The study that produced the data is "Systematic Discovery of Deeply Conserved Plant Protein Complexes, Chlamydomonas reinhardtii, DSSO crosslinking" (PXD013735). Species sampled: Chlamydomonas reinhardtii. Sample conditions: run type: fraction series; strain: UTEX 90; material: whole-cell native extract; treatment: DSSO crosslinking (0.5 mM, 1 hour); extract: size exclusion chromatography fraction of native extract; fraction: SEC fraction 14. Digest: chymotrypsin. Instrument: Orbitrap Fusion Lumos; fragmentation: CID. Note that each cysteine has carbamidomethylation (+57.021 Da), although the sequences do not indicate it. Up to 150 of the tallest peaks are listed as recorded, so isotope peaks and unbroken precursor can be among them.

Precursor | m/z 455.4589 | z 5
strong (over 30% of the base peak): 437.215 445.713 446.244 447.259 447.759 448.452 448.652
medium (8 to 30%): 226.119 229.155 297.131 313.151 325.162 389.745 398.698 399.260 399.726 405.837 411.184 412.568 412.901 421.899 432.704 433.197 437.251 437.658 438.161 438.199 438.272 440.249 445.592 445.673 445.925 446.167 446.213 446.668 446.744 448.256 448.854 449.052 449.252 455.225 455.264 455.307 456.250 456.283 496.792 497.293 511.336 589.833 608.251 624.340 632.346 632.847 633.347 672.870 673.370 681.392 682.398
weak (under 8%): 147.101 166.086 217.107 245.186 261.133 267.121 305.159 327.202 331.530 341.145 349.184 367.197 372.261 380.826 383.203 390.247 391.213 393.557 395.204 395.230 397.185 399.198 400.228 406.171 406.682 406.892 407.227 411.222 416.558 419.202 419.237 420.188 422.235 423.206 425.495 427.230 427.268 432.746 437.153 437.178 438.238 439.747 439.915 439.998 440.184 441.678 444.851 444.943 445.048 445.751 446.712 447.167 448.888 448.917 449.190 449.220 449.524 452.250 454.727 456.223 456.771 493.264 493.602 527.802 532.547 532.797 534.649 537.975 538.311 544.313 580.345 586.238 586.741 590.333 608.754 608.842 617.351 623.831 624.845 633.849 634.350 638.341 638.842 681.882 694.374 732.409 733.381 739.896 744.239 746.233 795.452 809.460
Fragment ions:
y1+: 166.09
y9+++: 331.53
y7++: 389.75
y7++ M+1: 390.25
b7-NH3++: 391.21
y10+++: 393.56
b7++: 399.73
b7++ M+1: 400.23
y8++: 447.26
y8++ M+1: 447.76
y4+: 452.25
y9++: 496.79
y9++ M+1: 497.29
y5+: 580.35
y10++: 589.83
y10++ M+1: 590.33
y11-H2O++: 624.34
y11-H2O++ M+1: 624.85
b11-H2O++: 632.35
b11-H2O++ M+1: 632.85
b11-H2O++ M+2: 633.35
b11-H2O++ M+3: 633.85
y12-H2O++: 672.87
y12-H2O++ M+1: 673.37
ID: KANDKIQLPSWVDVVKTGKF (confidence 0.90)
Mods: none
Elemental formula: C105H169N27O29
Monoisotopic mass: 2272.2580 Da
Intensity explained: 19%
Bond coverage: 8 of 19
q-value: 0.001
Organism: Chlamydomonas reinhardtii
Neutral mass: 2272.258 Da